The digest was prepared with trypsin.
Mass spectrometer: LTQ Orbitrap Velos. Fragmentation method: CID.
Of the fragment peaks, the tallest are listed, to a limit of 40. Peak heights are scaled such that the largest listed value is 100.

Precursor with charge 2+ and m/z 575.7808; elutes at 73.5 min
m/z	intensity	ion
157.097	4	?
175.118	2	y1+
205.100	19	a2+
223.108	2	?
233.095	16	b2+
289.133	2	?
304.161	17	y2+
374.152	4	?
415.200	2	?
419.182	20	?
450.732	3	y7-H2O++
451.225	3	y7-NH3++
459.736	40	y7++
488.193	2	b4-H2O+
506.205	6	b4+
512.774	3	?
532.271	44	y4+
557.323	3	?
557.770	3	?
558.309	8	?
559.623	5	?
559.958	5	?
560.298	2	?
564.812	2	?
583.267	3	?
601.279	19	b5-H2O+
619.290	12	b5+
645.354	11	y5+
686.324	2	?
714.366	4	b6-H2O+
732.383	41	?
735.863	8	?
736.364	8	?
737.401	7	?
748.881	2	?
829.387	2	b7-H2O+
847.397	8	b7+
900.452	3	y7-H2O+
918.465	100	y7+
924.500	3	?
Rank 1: TMWSIIDER (0.99)
Calculated monoisotopic mass: 1149.5488 Da
Error: -1.6 ppm
Intensity explained: 69%
Bonds covered: 5 of 8
Neutral mass: 1149.547 Da
Order taken from the database: T1-M2, W3-S4, I6-D7